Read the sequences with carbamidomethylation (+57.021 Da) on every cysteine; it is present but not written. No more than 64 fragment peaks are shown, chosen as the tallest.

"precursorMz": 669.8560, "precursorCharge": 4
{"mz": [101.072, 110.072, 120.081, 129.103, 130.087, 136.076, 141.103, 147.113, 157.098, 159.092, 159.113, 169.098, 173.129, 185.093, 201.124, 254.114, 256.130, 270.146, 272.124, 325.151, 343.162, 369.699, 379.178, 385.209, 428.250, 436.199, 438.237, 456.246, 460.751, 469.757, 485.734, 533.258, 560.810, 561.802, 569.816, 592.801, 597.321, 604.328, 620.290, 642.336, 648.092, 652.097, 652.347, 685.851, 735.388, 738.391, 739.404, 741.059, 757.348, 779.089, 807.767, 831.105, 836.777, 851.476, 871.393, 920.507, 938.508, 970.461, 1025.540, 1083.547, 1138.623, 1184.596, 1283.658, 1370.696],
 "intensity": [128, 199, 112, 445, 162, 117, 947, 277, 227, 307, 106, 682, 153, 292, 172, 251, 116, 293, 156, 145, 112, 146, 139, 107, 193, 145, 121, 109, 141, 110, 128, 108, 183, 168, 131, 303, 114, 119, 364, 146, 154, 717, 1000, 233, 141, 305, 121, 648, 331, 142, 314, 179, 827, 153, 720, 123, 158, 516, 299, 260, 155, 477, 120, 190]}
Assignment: APSSLPLRGDAQISVTLVNHSEQEK
Confidence: 0.99
Also possible: none
Theoretical neutral mass: 2675.3879 Da
Error: +2.6 ppm
Matched intensity: 79%
Bonds covered: 16 of 24
Measured neutral mass: 2675.395 Da
Order not fixed by the main ion series: P6-Q12, E22-E24
Identified fragments: 101.07: Q immonium | 110.07: H immonium | 129.10: y1-H2O | 130.09: y1-NH3 | 141.10: a2 | 147.11: y1 | 157.10: PS-CO internal | 169.10: b2 | 173.13: SL-CO internal | 185.09: PS internal | 201.12: SL internal | 254.11: PSS-H2O internal | 256.13: b3 | 272.12: PSS internal | 325.15: b4-H2O | 343.16: b4 | 379.18: y6++ | 385.21: PSSL internal | 428.25: a5 | 436.20: y7++ | 438.24: b5-H2O | 456.25: b5 | 485.73: y8++ | 533.26: y4 | 592.80: y10++ | 597.32: b12++ | 620.29: y5 | 642.34: y11++ | 652.10: y24++++ | 652.35: y24++++ iso1 | 685.85: y12++ | 738.39: b15-NH3++ | 741.06: y20+++ | 757.35: y6 | 807.77: y22+++ | 836.78: y23+++ | 871.39: y7 | 970.46: y8 | 1083.55: y9 | 1184.60: y10 | 1283.66: y11 | 1370.70: y12

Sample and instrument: Proteins were cut into peptides with trypsin. MS instrument: Q Exactive Plus.